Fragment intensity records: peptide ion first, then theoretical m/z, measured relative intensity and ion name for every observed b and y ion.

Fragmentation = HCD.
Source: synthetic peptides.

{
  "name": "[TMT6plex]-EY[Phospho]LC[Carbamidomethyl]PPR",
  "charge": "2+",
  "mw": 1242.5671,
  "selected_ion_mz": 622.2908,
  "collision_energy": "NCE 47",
  "peak_mz": [175.119,272.172,359.213,369.224,529.255,602.242,642.339,715.327,875.357,885.369],
  "y": [0.80,0.26,0.81,0.67,0.12,1.00,0.07,0.37,0.10,0.06],
  "ann": ["y1","y2","b1","y3","y4","b2","y5","b3","b4","y6"]
}

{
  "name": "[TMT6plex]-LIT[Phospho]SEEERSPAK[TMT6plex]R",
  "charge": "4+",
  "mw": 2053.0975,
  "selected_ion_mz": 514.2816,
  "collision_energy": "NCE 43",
  "peak_mz": [175.119,266.692,315.205,343.254,350.737,358.219,394.253,401.233,456.338,472.304,473.258,536.825,601.346,665.867,709.383],
  "y": [0.88,0.03,0.16,1.00,0.26,0.50,0.30,0.26,0.25,0.07,0.12,0.14,0.38,0.03,0.08],
  "ann": ["y1","y2++","y6+++","b1","y4++","y7+++","y5++","y8+++","b2","y6++","y10+++","y7++","y8++","y9++","y10++"]
}

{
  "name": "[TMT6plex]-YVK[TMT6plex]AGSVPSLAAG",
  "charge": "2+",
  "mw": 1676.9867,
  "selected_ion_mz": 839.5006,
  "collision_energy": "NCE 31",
  "peak_mz": [147.076,218.114,331.198,393.234,492.302,515.282,532.829,582.363,614.351,630.889,674.405,730.948,766.466,801.985,849.560,920.597,977.618,1064.651,1163.719,1186.699,1347.804],
  "y": [0.04,0.03,0.03,0.09,0.05,0.27,0.43,1.00,0.01,0.05,0.72,0.59,0.73,0.23,0.04,0.03,0.02,0.13,0.19,0.01,0.01],
  "ann": ["y2","y3","y4","b1","b2","y6","b6++","b7++","y7","b8++","b9++","b10++","b11++","b12++","b3","b4","b5","b6","b7","y11","b9"]
}

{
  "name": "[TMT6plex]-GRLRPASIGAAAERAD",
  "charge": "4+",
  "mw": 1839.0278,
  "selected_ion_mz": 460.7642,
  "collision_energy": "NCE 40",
  "peak_mz": [134.045,205.082,222.150,238.164,270.515,281.135,287.192,294.194,316.654,323.205,356.743,360.900,361.183,379.907,403.586,405.269,427.265,440.788,443.293,450.944,484.304,490.226,540.846,556.377,561.263,569.356,604.875,632.300,640.393,675.912,703.337,740.433,760.358,873.442],
  "y": [0.05,0.05,0.05,0.01,0.01,0.02,0.03,0.06,0.01,0.44,0.07,0.08,0.28,0.32,0.13,0.04,0.05,0.13,0.02,0.02,0.31,0.50,0.14,0.03,1.00,0.76,0.27,0.69,0.13,0.03,0.14,0.01,0.38,0.02],
  "ann": ["y1","y2","b2++","b4+++","b5+++","y5++","b1","b6+++","y6++","b7+++","b4++","b8+++","y3","b9+++","b10+++","b5++","b11+++","b6++","b2","b12+++","b7++","y4","b8++","b3","y5","b9++","b10++","y6","b11++","b12++","y7","b13++","y8","y9"]
}

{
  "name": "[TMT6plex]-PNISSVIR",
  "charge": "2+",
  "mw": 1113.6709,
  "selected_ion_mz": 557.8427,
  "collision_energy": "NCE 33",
  "peak_mz": [175.119,288.203,387.271,441.266,474.303,554.350,561.336,641.382,674.420,728.414,788.462,827.482,940.567],
  "y": [1.00,0.05,0.03,0.14,0.03,0.18,0.15,0.12,0.06,0.42,0.07,0.60,0.31],
  "ann": ["y1","y2","y3","b2","y4","b3","y5","b4","y6","b5","y7","b6","b7"]
}

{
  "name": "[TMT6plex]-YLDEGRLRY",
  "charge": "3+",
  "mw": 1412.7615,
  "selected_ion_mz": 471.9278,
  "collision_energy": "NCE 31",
  "peak_mz": [182.081,332.698,338.182,393.234,397.219,451.266,454.733,482.258,506.318,511.275,538.801,621.345,750.387],
  "y": [0.03,0.39,0.03,0.17,0.75,0.09,0.02,0.05,0.14,0.05,0.02,1.00,0.19],
  "ann": ["y1","y5++","y2","b1","y6++","y3","y7++","b6++","b2","y8++","b7++","b3","b4"]
}